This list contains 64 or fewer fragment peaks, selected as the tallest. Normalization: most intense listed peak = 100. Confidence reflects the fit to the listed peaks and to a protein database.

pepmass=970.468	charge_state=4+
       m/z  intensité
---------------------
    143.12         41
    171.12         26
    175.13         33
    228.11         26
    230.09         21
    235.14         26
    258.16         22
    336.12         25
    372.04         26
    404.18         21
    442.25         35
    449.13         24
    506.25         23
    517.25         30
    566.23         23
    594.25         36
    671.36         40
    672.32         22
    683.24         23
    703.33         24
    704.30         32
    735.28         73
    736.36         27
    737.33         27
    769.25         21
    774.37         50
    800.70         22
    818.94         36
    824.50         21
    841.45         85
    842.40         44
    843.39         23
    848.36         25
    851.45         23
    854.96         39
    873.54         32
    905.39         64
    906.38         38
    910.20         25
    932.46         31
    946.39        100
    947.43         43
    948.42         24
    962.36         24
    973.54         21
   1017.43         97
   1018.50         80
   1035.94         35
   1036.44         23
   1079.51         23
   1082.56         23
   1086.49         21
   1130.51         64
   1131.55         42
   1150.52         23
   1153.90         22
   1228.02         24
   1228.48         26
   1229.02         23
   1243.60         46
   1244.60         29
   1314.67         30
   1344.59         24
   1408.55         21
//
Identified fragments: 175.13 y1, 506.25 y4, 735.28 y6, 848.36 y7, 905.39 y8, 1036.44 y9, 1150.52 y10, 171.12 b2, 228.11 b3, 1035.94 b20^2+, 1079.51 b21^2+, 143.12 a2, 704.30 b13^2+ or y12^2+, 736.36 y6 isotope, 906.38 y8 isotope
Top hit: AVGFEDSDFTKPIIGVANAHSTITPC[Carbamidomethyl]NMGINDLAM[Oxidation]R
Match probability: 90%
Modified residues: carbamidomethylation on C26 and oxidation on M35
Theoretical neutral mass: 3877.8437 Da
Explained intensity: 24%
Bond coverage: 11 of 35
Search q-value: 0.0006
Taxon: Trichodesmium erythraeum
Order not fixed by the main ion series: A1-V2, F4-H20, T22-C26, N31-D32, L33-M35

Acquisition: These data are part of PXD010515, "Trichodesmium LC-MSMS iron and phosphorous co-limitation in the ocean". Sample from Trichodesmium erythraeum IMS101. Recorded for this sample: strain: IMS101. Digest: trypsin. Acquisition instrument: Orbitrap Fusion. Fragments were measured at unit resolution, so match them within 0.5 m/z.